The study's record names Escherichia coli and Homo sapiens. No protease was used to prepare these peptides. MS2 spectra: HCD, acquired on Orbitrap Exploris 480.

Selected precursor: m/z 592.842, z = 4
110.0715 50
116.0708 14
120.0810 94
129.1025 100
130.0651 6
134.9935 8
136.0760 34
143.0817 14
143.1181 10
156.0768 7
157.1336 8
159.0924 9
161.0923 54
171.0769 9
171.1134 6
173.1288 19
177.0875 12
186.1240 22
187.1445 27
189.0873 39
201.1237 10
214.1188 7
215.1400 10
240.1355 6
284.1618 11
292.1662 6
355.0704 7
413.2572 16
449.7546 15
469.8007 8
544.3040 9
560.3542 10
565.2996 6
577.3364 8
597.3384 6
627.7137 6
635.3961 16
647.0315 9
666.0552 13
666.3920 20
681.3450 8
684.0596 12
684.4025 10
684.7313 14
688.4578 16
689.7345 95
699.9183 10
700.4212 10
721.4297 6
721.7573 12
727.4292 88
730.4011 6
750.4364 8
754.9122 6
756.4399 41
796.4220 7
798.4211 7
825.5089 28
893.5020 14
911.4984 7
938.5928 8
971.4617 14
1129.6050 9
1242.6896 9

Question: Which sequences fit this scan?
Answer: TSIADRLNVEFALIHKERKK (99%)

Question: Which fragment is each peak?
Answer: 110.0715: immonium H, 120.0810: immonium F, 129.1025: y1-H2O, 161.0923: a2, 171.0769: b2-H2O, 173.1288: internal-SI-CO, 186.1240: internal-NV-CO, 189.0873: b2, 201.1237: internal-SI, 214.1188: internal-NV, 284.1618: b3-H2O, 413.2572: y6++, 469.8007: y7++, 560.3542: y4, 627.7137: y15+++, 635.3961: y10++, 666.0552: y16+++, 666.3920: y16+++ iso1, 689.7345: y17+++, 699.9183: y11++, 700.4212: y11++ iso1, 727.4292: y18+++, 756.4399: y19+++, 825.5089: y6, 938.5928: y7

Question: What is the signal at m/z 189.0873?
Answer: The ion b2 gives the peak at m/z 189.0873; it corresponds to the first 2 residues (TS), charge 1+.

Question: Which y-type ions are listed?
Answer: y4, y6, y7, y10, y11, y15, y16, y17, y18 and y19.

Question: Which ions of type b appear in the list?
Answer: b2.